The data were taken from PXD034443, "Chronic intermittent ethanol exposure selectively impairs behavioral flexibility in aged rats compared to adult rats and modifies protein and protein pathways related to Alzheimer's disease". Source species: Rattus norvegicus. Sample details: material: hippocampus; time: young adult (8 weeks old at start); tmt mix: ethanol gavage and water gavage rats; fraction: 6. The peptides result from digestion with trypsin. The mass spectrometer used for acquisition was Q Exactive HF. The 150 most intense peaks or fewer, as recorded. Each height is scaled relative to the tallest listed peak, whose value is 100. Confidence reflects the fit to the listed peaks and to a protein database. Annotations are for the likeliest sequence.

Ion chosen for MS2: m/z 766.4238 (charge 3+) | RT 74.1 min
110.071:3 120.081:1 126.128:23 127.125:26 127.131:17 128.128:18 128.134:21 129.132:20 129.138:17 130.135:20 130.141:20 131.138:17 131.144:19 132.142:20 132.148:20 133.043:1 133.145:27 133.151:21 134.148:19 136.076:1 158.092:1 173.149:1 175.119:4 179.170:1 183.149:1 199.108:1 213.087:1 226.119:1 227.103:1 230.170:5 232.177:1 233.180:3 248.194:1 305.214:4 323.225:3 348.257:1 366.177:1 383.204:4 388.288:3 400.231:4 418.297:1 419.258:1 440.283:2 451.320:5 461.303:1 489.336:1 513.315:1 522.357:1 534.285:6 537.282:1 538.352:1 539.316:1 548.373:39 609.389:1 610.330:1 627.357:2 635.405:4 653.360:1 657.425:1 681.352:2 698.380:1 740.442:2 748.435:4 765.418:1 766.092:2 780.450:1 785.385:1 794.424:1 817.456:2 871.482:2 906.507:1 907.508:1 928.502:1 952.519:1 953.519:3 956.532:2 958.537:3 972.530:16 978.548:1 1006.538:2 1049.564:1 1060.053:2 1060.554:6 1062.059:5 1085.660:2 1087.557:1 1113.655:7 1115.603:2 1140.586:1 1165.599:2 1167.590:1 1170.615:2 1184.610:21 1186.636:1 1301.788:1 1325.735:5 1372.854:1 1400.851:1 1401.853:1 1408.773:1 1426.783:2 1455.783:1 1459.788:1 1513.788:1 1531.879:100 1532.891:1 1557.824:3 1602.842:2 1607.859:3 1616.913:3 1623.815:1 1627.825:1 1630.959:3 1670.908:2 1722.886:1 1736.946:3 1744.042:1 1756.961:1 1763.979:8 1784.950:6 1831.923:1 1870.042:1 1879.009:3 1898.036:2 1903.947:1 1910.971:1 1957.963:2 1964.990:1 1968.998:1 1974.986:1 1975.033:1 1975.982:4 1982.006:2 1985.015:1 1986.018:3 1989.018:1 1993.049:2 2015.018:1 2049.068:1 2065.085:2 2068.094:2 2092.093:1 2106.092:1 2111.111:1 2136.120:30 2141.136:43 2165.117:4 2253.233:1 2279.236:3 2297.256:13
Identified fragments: y1 175.119, y3 400.231, y4 513.315, y5 627.357, y6 740.442, y7 871.482, y8 972.530, y9 1087.557, y10 1184.610, y11 1616.913, y12 1763.979, y13 1879.009, b1 419.258, b2 534.285, b3 681.352, b4 1113.655, b6 1325.735, b7 1426.783, b8 1557.824, b9 1670.908, b10 1784.950, b11 1898.036, y1-17 158.092, y3-17 383.204, y5-17 610.330, y10-17 1167.590, b7-18 1408.773, a3 653.360, a4 1085.660, a10 1756.961, a11 1870.042, precursor 2297.256, imm F 120.081, intact tag 305.214, reporter 126.128, reporter 127.125, reporter 127.131, reporter 128.128, reporter 128.134, reporter 129.132, reporter 129.138, reporter 130.135, reporter 130.141, reporter 131.138, reporter 131.144, reporter 132.142, reporter 132.148, reporter 133.145, reporter 133.151, reporter 134.148
Possible sequences:
1) [+304.2071]-NDFK[+304.2071]PDTMINLPQR: 99%
PTMs: a TMTpro tag on the N-terminus and a TMTpro tag on K4; Calculated mass: 2296.2495 Da; Mass error: +0.0 ppm; Intensity explained: 56%; Precursor neutral mass: 2296.250 Da